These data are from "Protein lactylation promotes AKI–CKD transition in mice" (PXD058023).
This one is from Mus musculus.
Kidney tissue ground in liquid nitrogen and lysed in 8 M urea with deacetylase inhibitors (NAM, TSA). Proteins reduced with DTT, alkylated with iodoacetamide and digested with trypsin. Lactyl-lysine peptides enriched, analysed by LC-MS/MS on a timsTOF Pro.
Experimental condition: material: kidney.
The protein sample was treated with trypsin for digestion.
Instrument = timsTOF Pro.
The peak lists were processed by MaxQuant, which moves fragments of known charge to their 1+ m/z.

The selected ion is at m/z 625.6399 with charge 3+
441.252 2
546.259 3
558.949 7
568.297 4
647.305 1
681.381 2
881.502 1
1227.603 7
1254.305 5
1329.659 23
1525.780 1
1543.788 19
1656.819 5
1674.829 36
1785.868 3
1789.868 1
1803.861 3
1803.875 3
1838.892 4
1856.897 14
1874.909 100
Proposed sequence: AEMK(hib)TSMESLIHHFK (very likely)
Elemental formula: C82H131N21O25S2
Mass error: -4.7 ppm
Share of listed intensity explained: 86%
Backbone bonds with an ion: 8 of 14
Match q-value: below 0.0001
Source protein: NADH dehydrogenase [ubiquinone] iron-sulfur protein 2, mitochondrial (Ndufs2, Q91WD5)
Location: 369-383
Protein's organism: Mus musculus
Precursor neutral mass: 1873.898 Da
Order not shown by the fragments: S6-E8, S9-L10, H12-K15
Fragment annotation:
  441.252 y7^2+
  546.259 b4
  558.949 y13^3+
  568.297 y4
  647.305 b5
  681.381 y5
  881.502 y7
  1329.659 y11
  1525.780 y12-18
  1543.788 y12
  1656.819 y13-18
  1674.829 y13
  1785.868 y14-18
  1803.875 y14
  1874.909 p